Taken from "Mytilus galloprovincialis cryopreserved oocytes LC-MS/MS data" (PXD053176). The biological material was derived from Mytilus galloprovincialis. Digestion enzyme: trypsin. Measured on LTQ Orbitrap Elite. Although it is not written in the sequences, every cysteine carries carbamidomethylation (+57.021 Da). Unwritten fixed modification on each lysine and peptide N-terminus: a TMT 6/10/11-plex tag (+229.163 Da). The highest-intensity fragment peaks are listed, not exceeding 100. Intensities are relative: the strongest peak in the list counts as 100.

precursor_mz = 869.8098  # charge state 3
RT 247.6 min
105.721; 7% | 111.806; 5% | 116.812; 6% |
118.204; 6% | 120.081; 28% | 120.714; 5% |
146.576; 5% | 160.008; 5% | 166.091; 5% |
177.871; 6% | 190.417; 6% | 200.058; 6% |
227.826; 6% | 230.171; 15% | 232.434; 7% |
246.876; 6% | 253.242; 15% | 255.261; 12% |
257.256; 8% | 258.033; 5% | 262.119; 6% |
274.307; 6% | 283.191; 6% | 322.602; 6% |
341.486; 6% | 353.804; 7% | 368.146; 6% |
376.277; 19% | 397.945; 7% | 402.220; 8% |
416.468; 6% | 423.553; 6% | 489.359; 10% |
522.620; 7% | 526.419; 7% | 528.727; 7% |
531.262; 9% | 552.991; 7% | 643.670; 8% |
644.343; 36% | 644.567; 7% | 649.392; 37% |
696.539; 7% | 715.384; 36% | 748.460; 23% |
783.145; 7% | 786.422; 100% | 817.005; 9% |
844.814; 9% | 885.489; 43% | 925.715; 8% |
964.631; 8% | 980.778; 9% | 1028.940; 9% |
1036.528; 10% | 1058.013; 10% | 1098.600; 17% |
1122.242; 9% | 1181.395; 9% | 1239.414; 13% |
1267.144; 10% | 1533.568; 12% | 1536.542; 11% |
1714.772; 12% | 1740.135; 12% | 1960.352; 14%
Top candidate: GDEIAAVVGGFVDAESLVCLK - 99%
Modifications: only the fixed ones; Precursor error: +1.7 ppm; Matched intensity: 49%; Backbone bonds with an ion: 11 of 20; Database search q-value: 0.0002; Protein match: NADH-ubiquinone oxidoreductase 75 kDa subunit, mitochondrial (MGAL_10B061494, A0A8B6H6W6); Location: 429-449; Measured neutral mass: 2606.408 Da
Assignments:
786.422 b6
885.489 b7
649.392 y3
715.384 b5
644.343 b4
120.081 imm. F
748.460 y4
376.277 y1
1098.600 b10
230.171 tag ion
489.359 y2
531.262 b3
402.220 b2
262.119 internal-GGF